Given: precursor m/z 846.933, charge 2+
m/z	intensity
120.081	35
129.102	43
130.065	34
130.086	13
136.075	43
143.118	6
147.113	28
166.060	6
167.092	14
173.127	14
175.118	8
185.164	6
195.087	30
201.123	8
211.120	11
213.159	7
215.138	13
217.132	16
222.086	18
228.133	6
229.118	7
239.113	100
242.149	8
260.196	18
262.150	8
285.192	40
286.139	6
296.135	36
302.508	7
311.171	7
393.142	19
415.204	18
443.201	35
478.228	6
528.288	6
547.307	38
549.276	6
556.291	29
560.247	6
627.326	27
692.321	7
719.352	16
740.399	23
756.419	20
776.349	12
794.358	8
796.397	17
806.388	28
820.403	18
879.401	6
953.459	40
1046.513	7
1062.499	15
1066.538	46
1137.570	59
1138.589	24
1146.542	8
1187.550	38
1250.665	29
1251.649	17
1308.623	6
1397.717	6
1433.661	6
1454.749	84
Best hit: THGFLALFSGDTGEIK 0.99
PTMs: none | Intensity explained: 64% | Bonds covered: 12 of 15 | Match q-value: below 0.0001 | From protein: RuvB-like helicase (100122898, A0A7M7H228) | Residues the ladder does not order: G10-D11, T12-E14
Peak assignments: b2 (239.113); y14 (1454.749); y11 (1137.570); y10 (1066.538); y1-H2O (129.102); y9 (953.459); y5 (547.307); b3 (296.135); imm(F) (120.081); b4 (443.201); int(HG) (195.087); b5 (556.291); y12 (1250.665); y8 (806.388); y1 (147.113); b6 (627.326); b7 (740.399); a4 (415.204); y2 (260.196); y15++ (796.397); y7 (719.352); int(HG-CO) (167.092); y1-NH3 (130.086); a2 (211.120); b11 (1146.542); b14 (1433.661); y13 (1397.717); a5 (528.288)

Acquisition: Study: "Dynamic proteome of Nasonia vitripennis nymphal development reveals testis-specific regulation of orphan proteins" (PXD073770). Sample species: Nasonia vitripennis. Enzyme used for proteolysis: trypsin. Measurements were performed with Q Exactive HF as the instrument.